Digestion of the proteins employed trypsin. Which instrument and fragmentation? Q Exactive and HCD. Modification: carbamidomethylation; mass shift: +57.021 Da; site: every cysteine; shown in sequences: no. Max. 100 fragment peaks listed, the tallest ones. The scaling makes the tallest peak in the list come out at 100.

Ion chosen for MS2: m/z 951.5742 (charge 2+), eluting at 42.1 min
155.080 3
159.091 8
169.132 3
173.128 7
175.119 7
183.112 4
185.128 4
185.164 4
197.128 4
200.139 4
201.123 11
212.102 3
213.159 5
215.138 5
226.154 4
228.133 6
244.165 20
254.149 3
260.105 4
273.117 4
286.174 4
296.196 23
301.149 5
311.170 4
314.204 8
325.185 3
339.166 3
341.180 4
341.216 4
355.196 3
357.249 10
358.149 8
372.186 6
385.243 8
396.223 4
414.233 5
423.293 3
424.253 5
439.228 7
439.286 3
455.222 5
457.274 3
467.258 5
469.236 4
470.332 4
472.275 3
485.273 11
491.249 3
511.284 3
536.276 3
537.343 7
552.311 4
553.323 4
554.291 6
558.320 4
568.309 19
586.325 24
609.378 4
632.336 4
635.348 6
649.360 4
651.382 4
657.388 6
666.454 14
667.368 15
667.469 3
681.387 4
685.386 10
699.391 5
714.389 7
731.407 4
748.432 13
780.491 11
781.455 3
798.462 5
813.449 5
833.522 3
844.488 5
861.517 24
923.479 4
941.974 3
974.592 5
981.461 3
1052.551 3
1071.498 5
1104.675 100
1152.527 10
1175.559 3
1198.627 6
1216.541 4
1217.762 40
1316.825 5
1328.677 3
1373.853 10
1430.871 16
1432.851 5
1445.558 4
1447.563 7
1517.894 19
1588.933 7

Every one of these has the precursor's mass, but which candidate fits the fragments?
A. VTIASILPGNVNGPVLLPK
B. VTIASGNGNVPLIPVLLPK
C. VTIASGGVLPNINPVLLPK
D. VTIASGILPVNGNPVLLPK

VTIASGGVLPNINPVLLPK, option C.

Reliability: very strong
Annotation: int(PV-CO) (169.13), a2 (173.13), b2-H2O (183.11), int(IA) (185.13), int(VL-CO) (185.16), int(PV) (197.13), int(NI-CO) (200.14), b2 (201.12), int(PN) (212.10), int(VL) (213.16), int(TI) (215.14), y2-H2O (226.15), int(NI) (228.13), y2 (244.17), int(ASGG) (273.12), int(TIA) (286.17), b3-H2O (296.20), int(SGGV) (301.15), int(NPV) (311.17), b3 (314.20), int(LPN) (325.19), y3 (357.25), b4 (385.24), int(PVLL) (423.29), int(VLPN) (424.25), int(PNIN) (439.23), y4 (470.33), b5 (472.28), b6-H2O (511.28), a7 (558.32), b7-H2O (568.31), b7 (586.33), y11++ (609.38), int(PNINPV) (635.35), a8 (657.39), y6 (666.45), b8-H2O (667.37), b8 (685.39), y7 (780.49), b9 (798.46), y10 (1104.68), y11 (1217.76), y12 (1316.83), y13 (1373.85), y14 (1430.87), y15 (1517.89), y16 (1588.93)